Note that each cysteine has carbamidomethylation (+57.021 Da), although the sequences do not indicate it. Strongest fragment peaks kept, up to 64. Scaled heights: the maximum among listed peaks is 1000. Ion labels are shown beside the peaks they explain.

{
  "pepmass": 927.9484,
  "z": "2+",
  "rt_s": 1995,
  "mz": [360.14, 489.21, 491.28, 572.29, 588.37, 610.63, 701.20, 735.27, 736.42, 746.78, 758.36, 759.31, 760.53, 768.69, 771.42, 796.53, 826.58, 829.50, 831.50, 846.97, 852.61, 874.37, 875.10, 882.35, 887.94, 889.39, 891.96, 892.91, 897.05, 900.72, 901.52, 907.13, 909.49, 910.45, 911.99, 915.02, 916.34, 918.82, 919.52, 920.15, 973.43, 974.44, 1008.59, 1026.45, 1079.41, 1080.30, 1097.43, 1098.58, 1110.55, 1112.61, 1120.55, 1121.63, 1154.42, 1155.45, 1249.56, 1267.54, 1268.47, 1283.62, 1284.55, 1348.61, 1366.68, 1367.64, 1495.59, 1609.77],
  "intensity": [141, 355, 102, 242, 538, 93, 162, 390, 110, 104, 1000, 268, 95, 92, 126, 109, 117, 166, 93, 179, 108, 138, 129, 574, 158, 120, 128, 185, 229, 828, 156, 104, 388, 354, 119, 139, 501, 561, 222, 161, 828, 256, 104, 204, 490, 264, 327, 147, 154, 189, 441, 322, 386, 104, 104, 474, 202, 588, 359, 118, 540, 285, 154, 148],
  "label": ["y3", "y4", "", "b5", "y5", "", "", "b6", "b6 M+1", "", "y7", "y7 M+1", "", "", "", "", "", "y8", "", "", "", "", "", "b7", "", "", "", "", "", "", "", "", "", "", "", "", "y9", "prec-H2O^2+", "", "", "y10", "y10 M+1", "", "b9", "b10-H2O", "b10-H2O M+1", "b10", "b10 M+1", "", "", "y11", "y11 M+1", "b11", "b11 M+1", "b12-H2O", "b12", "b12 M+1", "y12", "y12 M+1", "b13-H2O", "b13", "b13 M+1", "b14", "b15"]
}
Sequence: DVEEVYFGSAGIVENAR
Probability correct: 99%
Other contenders: nothing close
Elemental formula: C81H123N21O29 | Calculated mass: 1853.8796 Da | Matched intensity: 68% | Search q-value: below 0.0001 | Measured neutral mass: 1853.882 Da | Residues whose order the peaks leave open: D1-V5, A16-R17

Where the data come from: Organism of origin: Eubacterium limosum. Conditions of this sample: strain: ATCC 8486; genome: CP019962.1; material: cells; treatment: gamma-butyrobetaine as growth substrate; dose: 50 mM; medium: defined anaerobic low salt medium. The enzyme used for digestion was trypsin. The instrument in this experiment was Orbitrap Fusion. Fragment masses are of low resolution, good to about 0.5 m/z.